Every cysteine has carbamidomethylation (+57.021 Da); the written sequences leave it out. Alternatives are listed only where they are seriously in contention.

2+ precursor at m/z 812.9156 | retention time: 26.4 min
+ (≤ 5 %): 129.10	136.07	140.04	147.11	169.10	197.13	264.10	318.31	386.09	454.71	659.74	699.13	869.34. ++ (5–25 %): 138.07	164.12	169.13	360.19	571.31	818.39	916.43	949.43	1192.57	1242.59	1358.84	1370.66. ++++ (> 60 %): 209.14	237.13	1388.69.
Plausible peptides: {"HVPVYITEDMVGHK": "very likely, 90%"}
Elemental formula: C73H113N19O21S
Calculated mass: 1623.8079 Da
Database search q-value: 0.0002
Protein: Small ribosomal subunit protein uS19 (rpsS, B0MGU1)
Position in protein: 57-70
Protein's organism: Anaerostipes caccae
Precursor neutral mass: 1623.817 Da
Ion assignments: 129.10 y1-H2O; 136.07 immonium Y; 147.11 y1; 169.13 VP-CO internal; 197.13 VP internal; 209.14 a2; 237.13 b2; 360.19 PVY internal; 571.31 y5; 916.43 y8; 1192.57 y10; 1370.66 y12-H2O; 1388.69 y12

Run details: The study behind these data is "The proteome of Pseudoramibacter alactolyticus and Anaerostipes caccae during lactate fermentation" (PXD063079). The study's record names Anaerostipes caccae and Pseudoramibacter alactolyticus. The protein sample was treated with trypsin for digestion. The mass spectrometer used was Q Exactive, with HCD as the fragmentation method.